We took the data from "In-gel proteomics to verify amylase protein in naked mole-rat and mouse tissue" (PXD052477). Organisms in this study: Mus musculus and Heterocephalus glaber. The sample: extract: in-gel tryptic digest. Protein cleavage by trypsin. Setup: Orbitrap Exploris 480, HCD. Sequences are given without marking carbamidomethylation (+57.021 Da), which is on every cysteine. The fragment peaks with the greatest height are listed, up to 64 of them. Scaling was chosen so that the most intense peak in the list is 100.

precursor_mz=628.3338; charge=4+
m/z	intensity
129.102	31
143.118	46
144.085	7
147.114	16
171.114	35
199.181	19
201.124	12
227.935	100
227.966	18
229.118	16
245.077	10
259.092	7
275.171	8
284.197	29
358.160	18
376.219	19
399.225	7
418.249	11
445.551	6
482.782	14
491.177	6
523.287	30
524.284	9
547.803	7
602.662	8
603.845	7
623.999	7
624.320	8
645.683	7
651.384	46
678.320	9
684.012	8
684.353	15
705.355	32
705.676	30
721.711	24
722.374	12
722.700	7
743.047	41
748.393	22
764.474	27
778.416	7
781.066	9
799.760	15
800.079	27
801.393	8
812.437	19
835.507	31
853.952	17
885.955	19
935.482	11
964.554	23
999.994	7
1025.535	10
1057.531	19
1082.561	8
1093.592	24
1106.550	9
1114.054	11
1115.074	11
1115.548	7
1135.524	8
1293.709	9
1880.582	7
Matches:
* LGILDEVM[Oxidation]KSDSLEEAIKFTQK, probability 99%
PTMs: oxidation on M8 | Formula: C110H184N26O38S | Monoisotopic mass: 2509.2986 Da | Mass error: +3.0 ppm | Intensity explained: 63% | Cleavages seen: 20 of 21 | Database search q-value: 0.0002
Labelled peaks:
mz,ion
129.102,y1-H2O
143.118,a2
147.114,y1
171.114,b2
201.124,int(SL)
229.118,int(LD)
245.077,int(DE)
259.092,int(EE)
275.171,y2
284.197,b3
358.160,int(LDE)
376.219,y3
399.225,int(GILD)
418.249,y7 2+
482.782,y8 2+
523.287,y4
603.845,y10 2+
623.999,y16 3+
651.384,y5
705.355,y18 3+
743.047,y19 3+
748.393,y13 2+
764.474,y6
799.760,y21 3+
812.437,y14 2+
835.507,y7
853.952,y15-CH4SO 2+
885.955,y15 2+
935.482,y16 2+
964.554,y8
999.994,y17 2+
1057.531,y18 2+
1093.592,y9
1114.054,y19 2+
1293.709,y11